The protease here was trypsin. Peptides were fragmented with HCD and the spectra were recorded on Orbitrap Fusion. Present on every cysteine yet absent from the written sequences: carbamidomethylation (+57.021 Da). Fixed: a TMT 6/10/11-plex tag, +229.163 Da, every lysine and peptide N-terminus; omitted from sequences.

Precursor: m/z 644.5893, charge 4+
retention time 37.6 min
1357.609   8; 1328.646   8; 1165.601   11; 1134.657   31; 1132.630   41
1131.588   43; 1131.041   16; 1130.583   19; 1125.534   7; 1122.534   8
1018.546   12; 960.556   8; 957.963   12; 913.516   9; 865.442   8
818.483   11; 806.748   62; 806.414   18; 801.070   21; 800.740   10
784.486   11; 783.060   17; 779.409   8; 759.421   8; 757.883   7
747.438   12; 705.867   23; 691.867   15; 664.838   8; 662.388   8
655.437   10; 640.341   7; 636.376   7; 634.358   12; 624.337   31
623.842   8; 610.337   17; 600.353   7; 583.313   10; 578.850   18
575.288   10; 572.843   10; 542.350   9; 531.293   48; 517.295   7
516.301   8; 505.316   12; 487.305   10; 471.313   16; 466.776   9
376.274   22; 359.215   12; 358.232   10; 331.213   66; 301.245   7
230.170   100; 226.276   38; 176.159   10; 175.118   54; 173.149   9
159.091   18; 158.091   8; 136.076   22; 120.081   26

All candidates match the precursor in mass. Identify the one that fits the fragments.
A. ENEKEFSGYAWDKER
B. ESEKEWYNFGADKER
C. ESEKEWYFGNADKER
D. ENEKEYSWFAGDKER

Option: C; peptide: ESEKEWYFGNADKER. Counting the matched b and y ions gives 6 for A, 14 for B, 16 for C and 5 for D.

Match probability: 99%
Fragment ions:
| m/z | ion |
|---|---|
| 175.118 | y1 |
| 331.213 | y3^2 |
| 1018.546 | y7 |
| 1165.601 | y8 |
| 583.313 | y8^2 |
| 664.838 | y9^2 |
| 757.883 | y10^2 |
| 359.215 | b1 |
| 575.288 | b3 |
| 466.776 | b4^2 |
| 531.293 | b5^2 |
| 624.337 | b6^2 |
| 705.867 | b7^2 |
| 779.409 | b8^2 |
| 957.963 | b12^2 |
| 801.070 | b14^3 |
| 158.091 | y1-NH3 |
| 759.421 | y4-NH3 |
| 640.341 | prec-NH3^4 |
| 120.081 | imm(F) |
| 136.076 | imm(Y) |
| 159.091 | imm(W) |
| 230.170 | intact tag |